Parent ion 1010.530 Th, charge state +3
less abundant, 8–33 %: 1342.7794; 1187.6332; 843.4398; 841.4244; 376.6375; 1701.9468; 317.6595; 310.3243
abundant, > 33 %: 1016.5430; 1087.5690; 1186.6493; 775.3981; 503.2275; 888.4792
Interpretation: AC[+57.0215]GLTPAAVSGFGVGALSAGVVAGALSVEDAVR - 0.60
Peak assignments: y7 (775.3981) | y8 (888.4792) | y10 (1016.5430) | y11 (1087.5690) | y12 (1186.6493) | b5 (503.2275) | b9 (841.4244)

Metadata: The biological source of the sample is Myxococcus xanthus. Experimental condition: material: cells; treatment: biotin 100 µM and cephalexin 35 µg/ml; time: 4 h; medium: 1% CTT liquid medium; extract: streptavidin enrichment of biotinylated proteins, on-bead tryptic digest. Protein cleavage by trypsin. The instrument in this experiment was Orbitrap Exploris 480; ions were fragmented by HCD.